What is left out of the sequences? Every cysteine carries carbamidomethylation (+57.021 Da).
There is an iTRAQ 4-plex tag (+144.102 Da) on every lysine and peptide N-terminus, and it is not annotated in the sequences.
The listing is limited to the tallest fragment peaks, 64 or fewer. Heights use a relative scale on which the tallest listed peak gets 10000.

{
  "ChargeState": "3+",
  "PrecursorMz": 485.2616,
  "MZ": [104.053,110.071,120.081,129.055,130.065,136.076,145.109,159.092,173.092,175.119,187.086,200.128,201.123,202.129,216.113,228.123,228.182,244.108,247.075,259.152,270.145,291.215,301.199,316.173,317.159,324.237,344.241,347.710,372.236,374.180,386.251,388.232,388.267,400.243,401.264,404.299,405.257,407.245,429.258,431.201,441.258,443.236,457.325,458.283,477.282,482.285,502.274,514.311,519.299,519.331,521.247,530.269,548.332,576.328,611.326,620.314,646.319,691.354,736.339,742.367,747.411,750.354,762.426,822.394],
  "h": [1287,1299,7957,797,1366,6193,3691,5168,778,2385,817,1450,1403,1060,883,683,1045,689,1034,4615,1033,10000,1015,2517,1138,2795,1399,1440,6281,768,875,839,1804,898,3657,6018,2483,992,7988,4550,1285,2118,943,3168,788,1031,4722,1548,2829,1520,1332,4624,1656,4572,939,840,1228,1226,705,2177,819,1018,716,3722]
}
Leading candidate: GNLFMDINNK - 99%
PTMs: only the fixed ones | Elemental formula: C58[13C]6H104N16[15N]2O18S | Intensity explained: 40% | Cleavages seen: 9 of 9 | From protein: Kininogen-1 (Kng1, O08677) | Protein positions: 230-239 | Organism: Mus musculus | Observed mass: 1452.763 Da
Annotation: [(291.215, "y1"), (405.257, "y2"), (519.299, "y3"), (747.411, "y5"), (202.129, "b1"), (316.173, "b2"), (429.258, "b3"), (576.328, "b4"), (822.394, "b6"), (388.232, "y2-NH3"), (502.274, "y3-NH3"), (401.264, "a3"), (548.332, "a4"), (104.053, "immonium M"), (120.081, "immonium F"), (145.109, "cleaved tag")]

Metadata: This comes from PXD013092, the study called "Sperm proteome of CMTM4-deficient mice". Sampled organism(s): Mus musculus. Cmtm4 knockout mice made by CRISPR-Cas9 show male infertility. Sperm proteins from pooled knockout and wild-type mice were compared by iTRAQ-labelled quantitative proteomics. Recorded for this sample: material: sperm; itraq mix: Cmtm4 knockout and wild type. Enzymatic digestion was performed using trypsin. Spectra from Q Exactive.